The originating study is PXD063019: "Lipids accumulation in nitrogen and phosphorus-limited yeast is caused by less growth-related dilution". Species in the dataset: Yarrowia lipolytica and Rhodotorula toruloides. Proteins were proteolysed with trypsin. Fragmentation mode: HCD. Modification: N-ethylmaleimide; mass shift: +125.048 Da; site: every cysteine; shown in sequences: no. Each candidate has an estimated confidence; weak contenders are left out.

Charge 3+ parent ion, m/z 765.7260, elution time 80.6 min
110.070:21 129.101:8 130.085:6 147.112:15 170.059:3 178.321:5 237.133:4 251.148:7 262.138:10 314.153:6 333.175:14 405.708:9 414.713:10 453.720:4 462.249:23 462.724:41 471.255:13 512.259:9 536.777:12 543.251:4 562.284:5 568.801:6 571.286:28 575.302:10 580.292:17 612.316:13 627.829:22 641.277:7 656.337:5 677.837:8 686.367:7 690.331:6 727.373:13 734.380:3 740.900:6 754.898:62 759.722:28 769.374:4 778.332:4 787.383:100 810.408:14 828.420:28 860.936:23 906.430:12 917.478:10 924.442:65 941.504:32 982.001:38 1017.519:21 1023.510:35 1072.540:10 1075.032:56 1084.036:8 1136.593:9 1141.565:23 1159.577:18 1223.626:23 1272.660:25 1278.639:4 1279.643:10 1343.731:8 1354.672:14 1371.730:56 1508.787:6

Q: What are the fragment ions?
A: {"y1 +K": 147.112, "y2 +D": 262.138, "y3 +A": 333.175, "y5 +LE": 575.302, "y6 +D": 690.331, "y7 +P": 787.383, "y8 +H": 924.442, "y8(2+)": 462.724, "y9 +V": 1023.510, "y9(2+)": 512.259, "y10 +L": 1136.593, "y10(2+)": 568.801, "y11 +S": 1223.626, "y11(2+)": 612.316, "y12 +M": 1354.672, "y12(2+)": 677.837, "y13(2+) +L": 734.380, "b4": 543.251, "b5 +L": 656.337, "b6 +A": 727.373, "b7 +T": 828.420, "b7(2+)": 414.713, "b8 +L": 941.504, "b8(2+)": 471.255, "b9 +M": 1072.540, "b9(2+)": 536.777, "b10 +S": 1159.577, "b10(2+)": 580.292, "b11 +L": 1272.660, "b12 +V": 1371.730, "b12(2+)": 686.367, "b13 +H": 1508.787, "b13(2+)": 754.898, "b15(2+) +PD": 860.936, "b16(2+) +L": 917.478, "b17(2+) +E": 982.001, "b18(2+) +A": 1017.519, "b19(2+) +D": 1075.032, "y1-H2O": 129.101, "y1-NH3": 130.085, "y7-H2O": 769.374, "y8-H2O": 906.430, "y8-H2O(2+)": 453.720, "b7-H2O": 810.408, "b7-H2O(2+)": 405.708, "b8-H2O(2+)": 462.249, "b10-H2O": 1141.565, "b10-H2O(2+)": 571.286, "b11-H2O(2+)": 627.829, "a12": 1343.731, "parent-H2O(3+)": 759.722, "VH internal": 237.133, "PDLEAD internal": 641.277, "imm H": 110.070}

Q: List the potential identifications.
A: RQEELATLMSLVHPDLEADK 99%

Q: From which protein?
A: Ubiquitin carboxyl-terminal hydrolase (RHTO0S_19e00188g, A0A061BF51, Rhodotorula toruloides), residues 422 to 441 (shared; other genes: 2).

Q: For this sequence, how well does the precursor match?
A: Calculation gives m/z 765.7265, hence an error of -0.6 ppm.